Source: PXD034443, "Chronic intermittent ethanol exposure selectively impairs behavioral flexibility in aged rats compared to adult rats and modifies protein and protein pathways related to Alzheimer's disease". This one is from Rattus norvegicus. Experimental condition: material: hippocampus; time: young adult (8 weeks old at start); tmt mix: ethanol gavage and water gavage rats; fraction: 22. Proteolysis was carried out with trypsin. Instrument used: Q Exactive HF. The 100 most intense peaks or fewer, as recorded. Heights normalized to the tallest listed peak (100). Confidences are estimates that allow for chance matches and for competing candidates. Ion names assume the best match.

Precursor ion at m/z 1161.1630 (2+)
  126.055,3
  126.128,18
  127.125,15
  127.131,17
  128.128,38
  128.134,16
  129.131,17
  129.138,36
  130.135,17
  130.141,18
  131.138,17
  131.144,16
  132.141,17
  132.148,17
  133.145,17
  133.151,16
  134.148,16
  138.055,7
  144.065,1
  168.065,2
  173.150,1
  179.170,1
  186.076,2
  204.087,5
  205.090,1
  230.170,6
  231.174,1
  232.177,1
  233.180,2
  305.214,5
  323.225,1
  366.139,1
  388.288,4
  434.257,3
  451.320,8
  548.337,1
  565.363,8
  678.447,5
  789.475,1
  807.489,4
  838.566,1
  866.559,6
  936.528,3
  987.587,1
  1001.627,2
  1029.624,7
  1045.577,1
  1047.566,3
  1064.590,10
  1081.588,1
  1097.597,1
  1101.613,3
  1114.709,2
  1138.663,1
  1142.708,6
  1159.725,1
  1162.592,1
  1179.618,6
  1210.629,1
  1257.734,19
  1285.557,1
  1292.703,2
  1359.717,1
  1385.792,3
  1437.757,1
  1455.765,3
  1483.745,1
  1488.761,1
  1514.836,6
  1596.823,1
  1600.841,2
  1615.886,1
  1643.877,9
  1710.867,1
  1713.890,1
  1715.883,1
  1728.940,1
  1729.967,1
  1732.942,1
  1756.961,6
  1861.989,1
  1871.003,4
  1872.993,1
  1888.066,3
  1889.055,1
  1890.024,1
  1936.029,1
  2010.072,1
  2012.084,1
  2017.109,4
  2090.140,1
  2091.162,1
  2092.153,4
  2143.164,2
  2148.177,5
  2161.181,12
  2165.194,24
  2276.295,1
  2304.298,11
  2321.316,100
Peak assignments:
451.320 y1
565.363 y2
678.447 y3
807.489 y4
936.528 y5
1064.590 y6
1179.618 y7
1292.703 y8
1455.765 y9
1888.066 y10
434.257 b1
866.559 b2
1029.624 b3
1142.708 b4
1257.734 b5
1385.792 b6
1514.836 b7
1643.877 b8
1756.961 b9
1871.003 b10
548.337 y2-NH3
789.475 y4-H2O
1047.566 y6-NH3
1437.757 y9-H2O
838.566 a2
1001.627 a3
1114.709 a4
1615.886 a8
2321.316 precursor
305.214 cleaved tag
126.128 tag reporter
127.125 tag reporter
127.131 tag reporter
128.128 tag reporter
128.134 tag reporter
129.131 tag reporter
129.138 tag reporter
130.135 tag reporter
130.141 tag reporter
131.138 tag reporter
131.144 tag reporter
132.141 tag reporter
132.148 tag reporter
133.145 tag reporter
133.151 tag reporter
134.148 tag reporter
1889.055 y10 13C
Sequence: [TMTpro]-EK[TMTpro]YIDQEELNK[TMTpro] (confident, 99%)
Modifications: a TMTpro tag on the N-terminus, a TMTpro tag on K2 and a TMTpro tag on K11 | Formula: C85[13C]21H172N18[15N]6O32 | Calculated mass: 2320.3096 Da | Precursor error: +0.8 ppm | Explained intensity: 81% | Neutral mass: 2320.311 Da | Stretches of unproven order: none